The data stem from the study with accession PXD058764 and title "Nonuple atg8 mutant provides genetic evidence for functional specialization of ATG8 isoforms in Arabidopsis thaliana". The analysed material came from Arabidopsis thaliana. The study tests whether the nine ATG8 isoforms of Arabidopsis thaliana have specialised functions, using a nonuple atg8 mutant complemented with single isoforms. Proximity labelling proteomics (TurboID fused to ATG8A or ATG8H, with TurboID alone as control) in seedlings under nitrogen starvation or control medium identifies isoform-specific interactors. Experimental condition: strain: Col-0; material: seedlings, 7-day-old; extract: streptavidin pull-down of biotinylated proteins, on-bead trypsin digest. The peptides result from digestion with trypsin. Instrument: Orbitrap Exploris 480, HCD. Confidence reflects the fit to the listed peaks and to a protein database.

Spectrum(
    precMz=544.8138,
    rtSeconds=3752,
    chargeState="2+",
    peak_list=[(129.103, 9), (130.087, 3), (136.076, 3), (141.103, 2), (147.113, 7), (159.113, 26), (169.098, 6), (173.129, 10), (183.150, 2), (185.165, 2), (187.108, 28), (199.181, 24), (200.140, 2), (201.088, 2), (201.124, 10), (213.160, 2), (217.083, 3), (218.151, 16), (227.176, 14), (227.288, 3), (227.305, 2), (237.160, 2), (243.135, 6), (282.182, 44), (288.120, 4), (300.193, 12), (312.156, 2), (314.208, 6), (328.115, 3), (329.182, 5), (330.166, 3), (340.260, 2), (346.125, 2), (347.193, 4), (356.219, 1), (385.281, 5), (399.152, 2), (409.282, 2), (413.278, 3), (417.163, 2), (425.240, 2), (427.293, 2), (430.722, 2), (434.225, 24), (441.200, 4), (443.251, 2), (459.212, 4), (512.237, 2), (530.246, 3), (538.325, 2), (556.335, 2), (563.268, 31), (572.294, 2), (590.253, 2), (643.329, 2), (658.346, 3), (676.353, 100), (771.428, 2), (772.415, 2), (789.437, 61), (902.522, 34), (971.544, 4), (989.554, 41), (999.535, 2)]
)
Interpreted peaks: y1 +K at 147.113 | y2 +A at 218.151 | y3 +E at 347.193 | y4 +S at 434.225 | y5 +E at 563.268 | y6 +L at 676.353 | y7 +I at 789.437 | y8 +L at 902.522 | y9 +S at 989.554 | b2 +VS at 187.108 | b3 +L at 300.193 | b4 +I at 413.278 | y1-H2O at 129.103 | y1-NH3 at 130.087 | y2-H2O at 200.140 | y2-NH3 at 201.124 | y3-H2O at 329.182 | y3-NH3 at 330.166 | y6-H2O at 658.346 | y7-H2O at 771.428 | y7-NH3 at 772.415 | y8-NH3 2+ at 443.251 | y9-H2O at 971.544 | b2-H2O at 169.098 | b3-H2O at 282.182 | a2 at 159.113 | a4 at 385.281 | internal-LI-CO at 199.181 | internal-EA at 201.088 | internal-ES at 217.083 | internal-LI at 227.176 | internal-LE at 243.135 | internal-SEA at 288.120 | internal-SLI at 314.208 | internal-ESE-H2O at 328.115 | internal-LIL at 340.260 | internal-ESE at 346.125 | internal-ILE at 356.219 | internal-ESEA at 417.163 | internal-SLIL at 427.293 | internal-LESE at 459.212
Rank 1: VSLILESEAK - secure
Formula: C48H85N11O17
Monoisotopic mass: 1087.6125 Da
Mass error: +0.5 ppm
Share of listed intensity explained: 91%
Bond coverage: 9 of 9
Neutral mass: 1087.613 Da